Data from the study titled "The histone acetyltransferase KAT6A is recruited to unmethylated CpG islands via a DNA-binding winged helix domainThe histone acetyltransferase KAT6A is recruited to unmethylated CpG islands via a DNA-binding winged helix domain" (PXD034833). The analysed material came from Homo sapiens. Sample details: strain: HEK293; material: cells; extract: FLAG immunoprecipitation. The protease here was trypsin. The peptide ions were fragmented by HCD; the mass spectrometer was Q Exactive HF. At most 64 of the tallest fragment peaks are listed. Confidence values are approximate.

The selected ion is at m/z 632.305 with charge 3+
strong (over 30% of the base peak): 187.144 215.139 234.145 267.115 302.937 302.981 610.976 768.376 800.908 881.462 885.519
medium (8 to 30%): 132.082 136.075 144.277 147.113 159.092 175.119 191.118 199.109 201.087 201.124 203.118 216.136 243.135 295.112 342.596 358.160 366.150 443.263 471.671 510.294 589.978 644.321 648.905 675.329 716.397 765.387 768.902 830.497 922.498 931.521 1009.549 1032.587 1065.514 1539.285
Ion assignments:
147.113  y1
234.145  y2
510.294  y4
768.376  y6
881.462  y7
1009.549  y8
644.321  y10^2
765.387  y12^2
800.908  y13^2
295.112  b2
366.150  b3
216.136  y2-18
768.902  y13-64^2
267.115  a2
610.976  precursor-64^3
136.075  imm. Y
Call: M[Oxidation]FAEIMM[Oxidation]KIEEYISK
Reliability: possible, 55%
Also possible: M[Oxidation]FAEIM[Oxidation]MKIEEYISK (possible, 45%)
The site of the modification is ambiguous.
Protein: U4/U6 small nuclear ribonucleoprotein Prp31 (PRPF31, Q8WWY3)